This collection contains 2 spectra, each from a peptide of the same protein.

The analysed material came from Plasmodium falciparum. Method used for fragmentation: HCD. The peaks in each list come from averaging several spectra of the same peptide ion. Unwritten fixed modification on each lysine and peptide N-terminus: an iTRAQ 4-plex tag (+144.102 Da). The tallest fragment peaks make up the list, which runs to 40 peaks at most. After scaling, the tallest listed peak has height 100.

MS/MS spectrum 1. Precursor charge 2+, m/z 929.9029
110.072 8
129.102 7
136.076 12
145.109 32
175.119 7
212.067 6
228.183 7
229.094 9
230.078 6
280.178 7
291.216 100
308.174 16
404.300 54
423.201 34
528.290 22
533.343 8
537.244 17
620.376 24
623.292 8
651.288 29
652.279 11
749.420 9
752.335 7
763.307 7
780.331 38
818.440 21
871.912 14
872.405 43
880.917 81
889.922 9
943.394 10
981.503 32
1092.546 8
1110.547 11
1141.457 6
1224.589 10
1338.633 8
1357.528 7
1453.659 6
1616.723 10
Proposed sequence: YDNNEYS[Phospho]ESEIK
ID confidence: 99%
Annotated peaks:
mz,ion
136.08,imm(Y)
145.11,intact tag
229.09,int. NN
230.08,int. DN
280.18,a1
291.22,y1
308.17,b1
404.30,y2
423.20,b2
533.34,y3
537.24,b3
620.38,y4
623.29,a4
651.29,b4
749.42,y5
752.34,a5
763.31,b5-NH3
780.33,b5
818.44,y6-H3PO4
880.92,prec-H3PO4^2
943.39,b6
981.50,y7-H3PO4
1110.55,y8-H3PO4
1141.46,b8-H3PO4
1224.59,y9-H3PO4
1338.63,y10-H3PO4
1357.53,b10-H3PO4
1453.66,y11-H3PO4

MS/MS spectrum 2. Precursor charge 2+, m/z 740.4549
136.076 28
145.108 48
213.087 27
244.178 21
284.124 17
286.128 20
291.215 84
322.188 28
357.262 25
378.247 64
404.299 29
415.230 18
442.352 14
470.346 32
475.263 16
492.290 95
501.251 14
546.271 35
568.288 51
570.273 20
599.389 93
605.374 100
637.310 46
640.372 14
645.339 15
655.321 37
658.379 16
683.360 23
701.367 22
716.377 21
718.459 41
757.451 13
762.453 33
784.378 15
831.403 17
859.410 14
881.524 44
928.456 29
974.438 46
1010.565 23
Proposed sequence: VILEYIINSK
ID confidence: 99%
Annotated peaks:
mz,ion
136.08,imm(Y)
145.11,intact tag
244.18,b1
291.22,y1
357.26,b2
378.25,y2
442.35,a3
470.35,b3
475.26,y3-NH3
492.29,y3
599.39,b4
605.37,y4
718.46,y5
762.45,b5
881.52,y6
1010.57,y7

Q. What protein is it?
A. Protein DOP1 homolog PFC0245c (PFC0245c, O97239).